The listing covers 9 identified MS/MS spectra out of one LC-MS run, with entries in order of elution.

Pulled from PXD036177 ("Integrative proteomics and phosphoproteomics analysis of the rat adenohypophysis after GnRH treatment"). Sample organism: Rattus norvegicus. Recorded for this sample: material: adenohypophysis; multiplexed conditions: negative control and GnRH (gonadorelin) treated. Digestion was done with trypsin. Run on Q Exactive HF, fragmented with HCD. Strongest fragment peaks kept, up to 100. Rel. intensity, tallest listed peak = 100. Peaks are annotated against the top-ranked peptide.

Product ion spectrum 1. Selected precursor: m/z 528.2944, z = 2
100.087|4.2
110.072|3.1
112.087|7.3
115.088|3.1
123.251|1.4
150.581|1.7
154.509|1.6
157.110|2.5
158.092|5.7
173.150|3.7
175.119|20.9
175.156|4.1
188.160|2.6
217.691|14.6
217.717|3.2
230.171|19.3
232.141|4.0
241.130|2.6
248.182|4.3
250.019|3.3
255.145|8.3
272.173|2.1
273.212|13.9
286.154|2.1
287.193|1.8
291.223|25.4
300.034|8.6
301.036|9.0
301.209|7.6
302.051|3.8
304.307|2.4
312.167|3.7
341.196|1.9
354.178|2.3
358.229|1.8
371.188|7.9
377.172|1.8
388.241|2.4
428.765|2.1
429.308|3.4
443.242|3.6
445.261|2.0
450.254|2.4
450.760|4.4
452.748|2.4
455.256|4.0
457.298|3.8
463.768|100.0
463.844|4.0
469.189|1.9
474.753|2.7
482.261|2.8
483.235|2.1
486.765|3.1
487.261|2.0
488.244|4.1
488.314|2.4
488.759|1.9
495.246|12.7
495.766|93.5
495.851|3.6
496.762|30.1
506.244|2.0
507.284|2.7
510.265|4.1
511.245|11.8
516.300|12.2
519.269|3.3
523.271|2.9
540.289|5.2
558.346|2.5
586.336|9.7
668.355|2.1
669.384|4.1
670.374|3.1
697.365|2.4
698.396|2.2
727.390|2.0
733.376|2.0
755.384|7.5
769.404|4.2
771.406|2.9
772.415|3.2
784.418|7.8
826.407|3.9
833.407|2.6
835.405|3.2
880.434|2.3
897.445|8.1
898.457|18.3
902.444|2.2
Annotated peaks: 112.09 Imm-R-NH3; 157.11 y1-H2O; 158.09 y1-NH3; 175.12 y1; 230.17 whole tag; 255.15 y2-NH3; 272.17 y2; 273.21 a1; 301.21 b1; 312.17 y3-NH3; 388.24 b2; 443.24 y5; 445.26 b3; 516.30 b4; 523.27 y6-NH3; 540.29 y6; 668.36 y8; 670.37 b6; 727.39 b7; 755.38 y9; 784.42 b8
Shortlist:
  [+229.1629]-ASGAPGGGPR	confident
Modifications: a TMT 6/10/11-plex tag on the N-terminus
Precursor mass error: +1.9 ppm

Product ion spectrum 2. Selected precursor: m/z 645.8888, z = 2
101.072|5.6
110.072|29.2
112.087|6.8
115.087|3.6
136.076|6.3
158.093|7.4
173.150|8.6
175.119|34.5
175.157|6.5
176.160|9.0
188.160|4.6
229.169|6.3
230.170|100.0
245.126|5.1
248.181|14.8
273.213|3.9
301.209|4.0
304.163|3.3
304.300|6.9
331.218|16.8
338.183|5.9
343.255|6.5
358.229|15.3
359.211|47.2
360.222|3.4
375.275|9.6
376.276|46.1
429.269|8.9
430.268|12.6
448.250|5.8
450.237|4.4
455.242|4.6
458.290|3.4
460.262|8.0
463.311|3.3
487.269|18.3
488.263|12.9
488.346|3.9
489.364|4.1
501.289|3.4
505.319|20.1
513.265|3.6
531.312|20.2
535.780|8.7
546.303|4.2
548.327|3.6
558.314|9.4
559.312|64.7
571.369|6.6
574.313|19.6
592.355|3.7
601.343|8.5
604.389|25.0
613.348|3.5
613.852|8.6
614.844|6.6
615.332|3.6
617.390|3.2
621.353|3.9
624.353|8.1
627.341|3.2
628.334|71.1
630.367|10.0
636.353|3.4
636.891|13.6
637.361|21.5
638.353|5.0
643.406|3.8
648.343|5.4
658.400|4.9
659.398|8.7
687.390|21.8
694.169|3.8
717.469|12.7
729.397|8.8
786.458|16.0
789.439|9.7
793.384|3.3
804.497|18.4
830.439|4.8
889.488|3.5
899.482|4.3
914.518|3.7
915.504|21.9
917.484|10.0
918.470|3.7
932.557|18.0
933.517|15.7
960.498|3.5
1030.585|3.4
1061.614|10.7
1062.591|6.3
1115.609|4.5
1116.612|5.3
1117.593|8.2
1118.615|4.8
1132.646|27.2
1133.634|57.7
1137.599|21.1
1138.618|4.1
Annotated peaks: 101.07 Imm-Q; 230.17 whole tag; 331.22 a1; 359.21 b1; 376.28 y1; 487.27 b2; 505.32 y2; 546.30 a3; 574.31 b3; 604.39 y3; 636.89 parent-H2O^2; 637.36 parent-NH3^2; 659.40 a4; 687.39 b4; 717.47 y4; 786.46 b5; 804.50 y5; 915.50 b6; 932.56 y6
Shortlist:
  [+229.1629]-EQSIVEK[+229.1629]	confident
Modifications: a TMT 6/10/11-plex tag on the N-terminus and a TMT 6/10/11-plex tag on K7
Precursor mass error: +2.6 ppm
Protein: mRNA m(6)A methyltransferase (Mettl3, Q4V8G6)

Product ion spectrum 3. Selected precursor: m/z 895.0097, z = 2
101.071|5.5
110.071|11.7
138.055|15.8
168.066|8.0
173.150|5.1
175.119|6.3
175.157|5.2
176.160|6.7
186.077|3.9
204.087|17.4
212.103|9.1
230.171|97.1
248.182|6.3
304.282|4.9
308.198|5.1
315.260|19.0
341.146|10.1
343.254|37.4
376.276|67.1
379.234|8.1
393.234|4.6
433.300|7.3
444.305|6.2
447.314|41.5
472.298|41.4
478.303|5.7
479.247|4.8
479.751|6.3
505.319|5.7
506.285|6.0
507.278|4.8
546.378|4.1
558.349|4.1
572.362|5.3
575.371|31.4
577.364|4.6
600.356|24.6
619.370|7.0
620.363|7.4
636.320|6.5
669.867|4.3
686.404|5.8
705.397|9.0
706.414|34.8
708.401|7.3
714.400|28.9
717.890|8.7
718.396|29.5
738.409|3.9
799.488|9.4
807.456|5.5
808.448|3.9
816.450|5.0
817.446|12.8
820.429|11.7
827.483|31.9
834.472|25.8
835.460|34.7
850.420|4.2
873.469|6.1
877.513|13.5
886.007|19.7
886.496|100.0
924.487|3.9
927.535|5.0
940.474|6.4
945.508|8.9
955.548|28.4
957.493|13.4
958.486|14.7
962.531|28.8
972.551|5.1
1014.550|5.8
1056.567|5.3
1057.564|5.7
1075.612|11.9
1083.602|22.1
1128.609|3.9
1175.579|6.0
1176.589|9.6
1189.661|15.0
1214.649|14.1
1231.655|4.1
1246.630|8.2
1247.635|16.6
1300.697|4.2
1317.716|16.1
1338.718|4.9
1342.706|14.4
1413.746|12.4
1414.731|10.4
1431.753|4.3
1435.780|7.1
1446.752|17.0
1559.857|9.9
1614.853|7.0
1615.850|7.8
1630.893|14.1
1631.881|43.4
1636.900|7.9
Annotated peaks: 101.07 Imm-Q; 230.17 whole tag; 315.26 a1; 343.25 b1; 376.28 y1; 444.31 a2; 447.31 y2; 472.30 b2; 558.35 y3-NH3; 572.36 a3; 575.37 y3; 600.36 b3; 686.40 a4; 706.41 y4; 714.40 b4; 799.49 a5; 817.45 y5-NH3; 827.48 b5; 834.47 y5; 886.01 parent-H2O^2; 886.50 parent-NH3^2; 945.51 y6-NH3; 955.55 b6; 962.53 y6; 1075.61 y7; 1083.60 b7; 1189.66 y8; 1214.65 b8; 1300.70 y9-NH3; 1317.72 y9; 1342.71 b9; 1413.75 b10; 1446.75 y10
Shortlist:
  [+229.1629]-LEQNLQQMQAK[+229.1629]	confident
Modifications: a TMT 6/10/11-plex tag on the N-terminus and a TMT 6/10/11-plex tag on K11
Precursor mass error: +4.4 ppm
Protein: Nucleoprotein TPR (Tpr, F1MA98)
Probable second peptide in the scan: [+229.1629]-YNLSQPNEAPPLAVHDEAEK[+229.1629] [z=3] - 505.32 y2; 507.28 b2; 620.36 b3; 705.40 y4; 820.43 y5; 1246.63 b9

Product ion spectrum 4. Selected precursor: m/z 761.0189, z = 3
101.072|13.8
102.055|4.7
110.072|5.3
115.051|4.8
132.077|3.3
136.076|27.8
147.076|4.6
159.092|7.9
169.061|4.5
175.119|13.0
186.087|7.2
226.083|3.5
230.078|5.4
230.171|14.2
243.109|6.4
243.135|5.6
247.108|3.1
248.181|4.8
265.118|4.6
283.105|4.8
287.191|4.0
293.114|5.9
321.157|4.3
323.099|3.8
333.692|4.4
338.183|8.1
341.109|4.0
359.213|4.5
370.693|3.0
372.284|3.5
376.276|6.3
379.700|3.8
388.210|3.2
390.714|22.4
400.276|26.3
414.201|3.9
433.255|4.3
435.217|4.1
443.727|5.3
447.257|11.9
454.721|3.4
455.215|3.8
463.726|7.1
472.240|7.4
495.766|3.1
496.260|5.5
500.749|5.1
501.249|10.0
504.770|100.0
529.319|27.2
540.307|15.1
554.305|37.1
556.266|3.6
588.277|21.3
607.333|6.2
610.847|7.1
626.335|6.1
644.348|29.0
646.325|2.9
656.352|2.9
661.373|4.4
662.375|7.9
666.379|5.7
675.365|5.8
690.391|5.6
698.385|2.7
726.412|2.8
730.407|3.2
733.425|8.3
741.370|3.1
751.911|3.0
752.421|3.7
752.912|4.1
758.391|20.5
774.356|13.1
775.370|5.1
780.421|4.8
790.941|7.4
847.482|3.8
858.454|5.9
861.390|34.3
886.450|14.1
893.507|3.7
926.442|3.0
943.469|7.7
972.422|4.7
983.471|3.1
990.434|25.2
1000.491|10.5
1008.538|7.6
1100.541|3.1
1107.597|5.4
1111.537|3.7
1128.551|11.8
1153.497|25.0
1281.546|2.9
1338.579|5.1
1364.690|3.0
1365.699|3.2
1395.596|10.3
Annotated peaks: 101.07 Imm-Q; 102.06 Imm-E; 115.05 internal-GG; 136.08 Imm-Y; 159.09 Imm-W; 175.12 y1; 186.09 internal-QG; 230.08 internal-DN; 230.17 whole tag; 243.11 internal-NQ; 243.14 internal-LE; 265.12 internal-YE-CO; 287.19 b1; 293.11 internal-YE; 321.16 y2-NH3; 338.18 y2; 372.28 a2; 400.28 b2; 501.25 y3; 529.32 b3; 588.28 y4; 626.34 b4-H2O; 644.35 b4; 741.37 b5-NH3; 758.39 b5; 774.36 y5; 858.45 a6; 861.39 y6; 886.45 b6; 926.44 b7-NH3; 943.47 b7; 972.42 y7-H2O; 983.47 b8-NH3; 990.43 y7; 1000.49 b8; 1128.55 b9; 1153.50 y8; 1281.55 y9; 1338.58 y10; 1395.60 y11
Shortlist:
  [+229.1629]-GLEDNQGGQYESWSYYR	confident
Modifications: a TMT 6/10/11-plex tag on the N-terminus
Precursor mass error: +2.7 ppm
Protein: DnaJ homolog subfamily C member 10 (Dnajc10, Q498R3)

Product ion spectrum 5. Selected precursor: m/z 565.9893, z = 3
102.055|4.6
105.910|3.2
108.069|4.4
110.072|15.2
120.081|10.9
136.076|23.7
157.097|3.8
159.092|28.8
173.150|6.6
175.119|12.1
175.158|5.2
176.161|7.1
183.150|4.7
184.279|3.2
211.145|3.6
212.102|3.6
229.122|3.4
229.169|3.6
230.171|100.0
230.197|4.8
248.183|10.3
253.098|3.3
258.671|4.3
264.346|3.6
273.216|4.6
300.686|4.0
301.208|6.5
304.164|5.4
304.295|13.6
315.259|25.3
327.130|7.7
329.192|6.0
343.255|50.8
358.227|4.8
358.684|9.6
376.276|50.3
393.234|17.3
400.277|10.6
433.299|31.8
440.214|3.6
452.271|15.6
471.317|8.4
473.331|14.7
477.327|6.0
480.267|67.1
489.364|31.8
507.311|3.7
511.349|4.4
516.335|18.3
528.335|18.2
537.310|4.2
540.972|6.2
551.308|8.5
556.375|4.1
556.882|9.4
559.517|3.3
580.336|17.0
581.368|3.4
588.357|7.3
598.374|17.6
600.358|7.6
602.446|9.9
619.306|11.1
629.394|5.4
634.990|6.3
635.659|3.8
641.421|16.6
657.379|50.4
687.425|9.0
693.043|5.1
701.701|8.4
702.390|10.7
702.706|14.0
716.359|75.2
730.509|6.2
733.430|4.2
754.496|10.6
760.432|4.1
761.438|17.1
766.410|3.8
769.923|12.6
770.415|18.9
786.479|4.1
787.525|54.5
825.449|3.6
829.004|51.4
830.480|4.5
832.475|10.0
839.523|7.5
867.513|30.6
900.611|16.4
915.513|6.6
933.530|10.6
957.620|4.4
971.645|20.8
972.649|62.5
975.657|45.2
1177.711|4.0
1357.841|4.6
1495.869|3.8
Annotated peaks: 102.06 Imm-E; 175.12 y1; 230.17 whole tag; 273.22 a1; 301.21 b1; 304.16 y2; 358.23 b2; 358.68 y6^2; 471.32 b3; 600.36 b4; 619.31 y5; 657.38 b5; 716.36 y6; 839.52 a7; 867.51 b7
Shortlist:
  [+229.1629]-AGIEGPLLPSEVER	confident
Modifications: a TMT 6/10/11-plex tag on the N-terminus
Precursor mass error: +3.2 ppm
Protein: Protein SON (Son, F1MAQ7)

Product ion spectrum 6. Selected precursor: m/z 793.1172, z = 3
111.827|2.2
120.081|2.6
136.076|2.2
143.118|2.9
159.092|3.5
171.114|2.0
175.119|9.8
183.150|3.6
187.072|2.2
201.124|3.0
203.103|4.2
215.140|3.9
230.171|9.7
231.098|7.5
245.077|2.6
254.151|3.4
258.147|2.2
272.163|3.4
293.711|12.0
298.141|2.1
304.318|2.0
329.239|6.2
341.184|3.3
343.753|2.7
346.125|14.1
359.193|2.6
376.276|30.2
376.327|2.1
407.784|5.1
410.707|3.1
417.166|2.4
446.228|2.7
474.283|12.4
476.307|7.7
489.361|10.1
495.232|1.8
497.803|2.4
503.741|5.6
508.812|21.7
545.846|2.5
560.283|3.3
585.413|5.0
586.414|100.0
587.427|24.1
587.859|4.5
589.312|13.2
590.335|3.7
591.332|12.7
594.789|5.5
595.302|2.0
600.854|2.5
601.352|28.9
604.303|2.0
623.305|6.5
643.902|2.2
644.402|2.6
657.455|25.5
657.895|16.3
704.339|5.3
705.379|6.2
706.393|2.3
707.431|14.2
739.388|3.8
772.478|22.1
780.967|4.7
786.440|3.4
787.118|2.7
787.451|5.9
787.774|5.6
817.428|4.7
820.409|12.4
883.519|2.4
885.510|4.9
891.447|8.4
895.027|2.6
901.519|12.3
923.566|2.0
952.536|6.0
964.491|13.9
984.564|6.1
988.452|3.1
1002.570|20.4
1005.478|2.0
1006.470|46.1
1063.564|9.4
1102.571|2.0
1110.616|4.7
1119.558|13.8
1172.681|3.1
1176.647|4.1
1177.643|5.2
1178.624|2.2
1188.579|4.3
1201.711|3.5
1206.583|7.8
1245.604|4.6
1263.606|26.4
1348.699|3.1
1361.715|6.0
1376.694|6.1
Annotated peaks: 120.08 Imm-F; 159.09 Imm-W; 175.12 y1; 230.17 whole tag; 343.75 b2^2; 407.78 b3^2; 474.28 y3; 508.81 b5^2; 587.43 b1; 589.31 y4; 601.35 b7^2; 657.90 b8^2; 704.34 y5; 707.43 b9^2; 780.97 b10^2; 787.12 parent-H2O^3; 787.45 parent-NH3^3; 817.43 y6; 895.03 b12^2; 952.54 b13^2; 964.49 y7; 1063.56 y8; 1176.65 y9; 1177.64 y9 13C; 1201.71 b7; 1361.72 y11
Shortlist:
  [+229.1629]-K[+229.1629]VQSDGQIVFIDDWIR	confident
Modifications: a TMT 6/10/11-plex tag on the N-terminus and a TMT 6/10/11-plex tag on K1
Precursor mass error: +3.8 ppm
Protein: ATP-dependent RNA helicase A (Dhx9, A0A8I6ABZ7)

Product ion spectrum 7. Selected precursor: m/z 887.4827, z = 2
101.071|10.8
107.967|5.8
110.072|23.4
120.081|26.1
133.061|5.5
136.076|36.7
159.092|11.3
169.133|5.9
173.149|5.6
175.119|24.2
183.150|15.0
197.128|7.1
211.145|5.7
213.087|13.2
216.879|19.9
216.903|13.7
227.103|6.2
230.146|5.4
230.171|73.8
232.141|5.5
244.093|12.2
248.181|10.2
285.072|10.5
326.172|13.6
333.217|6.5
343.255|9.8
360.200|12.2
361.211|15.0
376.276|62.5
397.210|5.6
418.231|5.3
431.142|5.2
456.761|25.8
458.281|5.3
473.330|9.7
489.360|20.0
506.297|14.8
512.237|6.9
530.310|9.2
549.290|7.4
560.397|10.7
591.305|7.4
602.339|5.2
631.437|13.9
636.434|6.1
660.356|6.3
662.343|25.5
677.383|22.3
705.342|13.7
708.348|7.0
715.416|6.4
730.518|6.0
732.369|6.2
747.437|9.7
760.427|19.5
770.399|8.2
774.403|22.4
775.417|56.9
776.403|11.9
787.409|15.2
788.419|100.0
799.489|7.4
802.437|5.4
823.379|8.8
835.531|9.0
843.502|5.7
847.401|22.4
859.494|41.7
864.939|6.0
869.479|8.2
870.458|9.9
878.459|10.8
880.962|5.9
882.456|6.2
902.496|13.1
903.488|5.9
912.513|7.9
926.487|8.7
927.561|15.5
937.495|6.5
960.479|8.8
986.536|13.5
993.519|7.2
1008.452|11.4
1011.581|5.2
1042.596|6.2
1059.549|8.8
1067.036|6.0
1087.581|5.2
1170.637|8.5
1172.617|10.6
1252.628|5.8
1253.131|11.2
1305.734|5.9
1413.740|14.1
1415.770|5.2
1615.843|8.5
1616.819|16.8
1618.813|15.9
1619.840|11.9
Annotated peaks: 101.07 Imm-Q; 159.09 Imm-W; 175.12 y1; 230.17 whole tag; 232.14 y2; 333.22 a1; 360.20 y3; 361.21 b1; 418.23 b2; 715.42 y6; 732.37 b4; 847.40 b5; 927.56 y8; 960.48 b6; 1042.60 y9; 1059.55 b7; 1170.64 y10; 1172.62 b8; 1413.74 y12
Shortlist:
  [+229.1629]-MGWQDIVLLEQGR	fairly confident
Modifications: a TMT 6/10/11-plex tag on the N-terminus
Precursor mass error: +3.5 ppm
Protein: Pyruvate dehydrogenase phosphatase regulatory subunit, mitochondrial (Pdpr, A0A8I5ZQQ3)

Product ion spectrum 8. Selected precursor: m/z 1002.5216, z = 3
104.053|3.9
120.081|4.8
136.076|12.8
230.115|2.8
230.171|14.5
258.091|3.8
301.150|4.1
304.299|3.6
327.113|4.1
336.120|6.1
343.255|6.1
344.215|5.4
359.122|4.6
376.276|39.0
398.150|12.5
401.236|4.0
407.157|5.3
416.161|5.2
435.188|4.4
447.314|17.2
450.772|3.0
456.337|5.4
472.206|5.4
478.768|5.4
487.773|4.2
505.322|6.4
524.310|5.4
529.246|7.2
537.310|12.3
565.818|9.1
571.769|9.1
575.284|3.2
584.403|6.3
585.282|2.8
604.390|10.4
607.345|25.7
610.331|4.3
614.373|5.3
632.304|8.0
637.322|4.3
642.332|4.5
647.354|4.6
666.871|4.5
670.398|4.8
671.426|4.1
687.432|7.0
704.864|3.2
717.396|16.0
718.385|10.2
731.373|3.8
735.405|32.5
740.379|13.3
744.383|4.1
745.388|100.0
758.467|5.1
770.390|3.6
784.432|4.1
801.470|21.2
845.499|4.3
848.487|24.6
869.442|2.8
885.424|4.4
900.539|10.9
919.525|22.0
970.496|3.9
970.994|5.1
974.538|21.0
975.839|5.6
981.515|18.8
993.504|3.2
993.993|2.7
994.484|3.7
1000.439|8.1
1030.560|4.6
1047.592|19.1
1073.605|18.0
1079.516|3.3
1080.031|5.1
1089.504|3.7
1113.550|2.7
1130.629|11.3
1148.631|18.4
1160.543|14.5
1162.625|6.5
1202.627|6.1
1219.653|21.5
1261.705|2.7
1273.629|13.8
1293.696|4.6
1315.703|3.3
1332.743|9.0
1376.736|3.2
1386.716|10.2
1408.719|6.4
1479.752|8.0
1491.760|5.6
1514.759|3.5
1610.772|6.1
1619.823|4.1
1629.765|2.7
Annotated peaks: 230.12 internal-TQ; 230.17 whole tag; 258.09 internal-PC[+57.0215]; 301.15 internal-TQA; 344.22 b1; 359.12 internal-QDD; 376.28 y1; 416.16 internal-PC[+57.0215]SA; 447.31 y2; 472.21 internal-LQDD; 529.25 internal-PC[+57.0215]SAL; 565.82 y8-H2O^2; 575.28 b3; 607.35 y3; 632.30 b4; 642.33 internal-PC[+57.0215]SALL; 717.40 y4-H2O; 718.39 y4-NH3; 735.41 y4; 745.39 b5; 848.49 y5; 919.53 y6; 1030.56 y7-NH3; 1047.59 y7; 1089.50 b8; 1130.63 y8-H2O; 1148.63 y8; 1160.54 b9; 1261.71 y9; 1273.63 b10; 1376.74 y10; 1386.72 b11; 1491.76 y11; 1514.76 b12; 1619.82 y12
Shortlist:
  [+229.1629]-NAC[+57.0215]GIPC[+57.0215]SALLQDDITQAIQC[+57.0215]AK[+229.1629]	fairly confident
Modifications: a TMT 6/10/11-plex tag on the N-terminus, carbamidomethylation on C3, carbamidomethylation on C7, carbamidomethylation on C21 and a TMT 6/10/11-plex tag on K23
Precursor mass error: +8.1 ppm

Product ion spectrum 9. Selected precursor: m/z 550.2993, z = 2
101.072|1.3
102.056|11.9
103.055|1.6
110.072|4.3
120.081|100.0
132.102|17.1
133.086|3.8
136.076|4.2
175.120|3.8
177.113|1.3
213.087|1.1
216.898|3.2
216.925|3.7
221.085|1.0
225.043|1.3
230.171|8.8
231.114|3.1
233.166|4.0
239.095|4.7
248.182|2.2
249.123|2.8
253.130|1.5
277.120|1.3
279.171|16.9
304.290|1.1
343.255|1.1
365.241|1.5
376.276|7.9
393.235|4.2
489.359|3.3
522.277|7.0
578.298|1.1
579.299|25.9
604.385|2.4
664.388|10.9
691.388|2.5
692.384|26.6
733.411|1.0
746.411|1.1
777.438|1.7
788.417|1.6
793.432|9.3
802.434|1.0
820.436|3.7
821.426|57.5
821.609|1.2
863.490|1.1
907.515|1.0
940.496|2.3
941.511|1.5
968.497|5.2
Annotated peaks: 102.06 Imm-E; 120.08 Imm-F; 132.10 y1; 136.08 Imm-Y; 230.17 whole tag; 249.12 internal-EF-CO; 277.12 internal-EF; 279.17 y2; 365.24 a1; 393.24 b1; 522.28 b2; 579.30 b3; 664.39 a4; 692.38 b4; 793.43 a5; 821.43 b5; 940.50 a6; 968.50 b6
Shortlist:
  [+229.1629]-YEGIEFI	confident
Modifications: a TMT 6/10/11-plex tag on the N-terminus
Precursor mass error: +3.7 ppm
Protein: Soluble calcium-activated nucleotidase 1 (Cant1, Q8K4Y7)